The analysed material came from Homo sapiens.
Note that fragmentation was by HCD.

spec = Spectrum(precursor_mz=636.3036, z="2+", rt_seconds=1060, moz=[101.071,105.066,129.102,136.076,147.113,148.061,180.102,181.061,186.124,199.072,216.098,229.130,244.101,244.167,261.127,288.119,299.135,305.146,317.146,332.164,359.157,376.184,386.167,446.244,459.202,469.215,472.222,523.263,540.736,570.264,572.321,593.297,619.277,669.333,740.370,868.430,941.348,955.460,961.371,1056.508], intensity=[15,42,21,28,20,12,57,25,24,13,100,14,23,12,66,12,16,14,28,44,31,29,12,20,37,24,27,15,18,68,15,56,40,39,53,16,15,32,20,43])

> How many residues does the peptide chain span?
13 residues in total.

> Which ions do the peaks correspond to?
469.22 y5; 570.26 y6 +T; 669.33 y7 +V; 740.37 y8 +A; 868.43 y9 +Q; 955.46 y10 +S; 1056.51 y11 +T; 216.10 b2 +SQ; 317.15 b3 +T; 199.07 b2-NH3; 299.14 b3-H2O; 386.17 b4-H2O; 101.07 imm(Q)

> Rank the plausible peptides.
SQTSQAVTGGHAQ
Assignment confidence: very high
Next best: n/a